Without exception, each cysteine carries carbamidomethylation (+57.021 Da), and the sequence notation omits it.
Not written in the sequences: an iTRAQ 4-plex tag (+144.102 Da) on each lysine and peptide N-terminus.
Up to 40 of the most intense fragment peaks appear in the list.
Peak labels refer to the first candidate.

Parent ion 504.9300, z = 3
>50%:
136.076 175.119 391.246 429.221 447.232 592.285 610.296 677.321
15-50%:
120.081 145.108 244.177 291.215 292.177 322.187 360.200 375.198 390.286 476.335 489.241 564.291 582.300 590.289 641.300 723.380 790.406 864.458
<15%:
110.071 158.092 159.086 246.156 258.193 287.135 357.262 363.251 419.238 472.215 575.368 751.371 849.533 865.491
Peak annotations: y1 175.119 | y3 375.198 | y4 489.241 | y5 590.289 | y6 677.321 | y7 790.406 | b1 246.156 | b2 360.200 | b3 447.232 | b4 610.296 | b5 723.380 | y1-NH3 158.092 | y2-NH3 287.135 | y4-NH3 472.215 | b3-H2O 429.221 | b4-H2O 592.285 | a3 419.238 | a4 582.300 | imm. Y 136.076 | whole tag 145.108
What it could be:
1. TNSYLLSTNAER (99%)
Modified residues: only the fixed ones
Calculated monoisotopic mass: 1511.7702 Da
Explained intensity: 66%
Backbone bonds with an ion: 10 of 11
From protein: Tektin-2 (Tekt2, Q922G7)
Observed mass: 1511.768 Da
Residues the ladder does not order: A10-E11

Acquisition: The sample derives from Mus musculus. Sample conditions: material: sperm; itraq mix: Cmtm4 knockout and wild type. Digest: trypsin. Acquisition instrument: Q Exactive.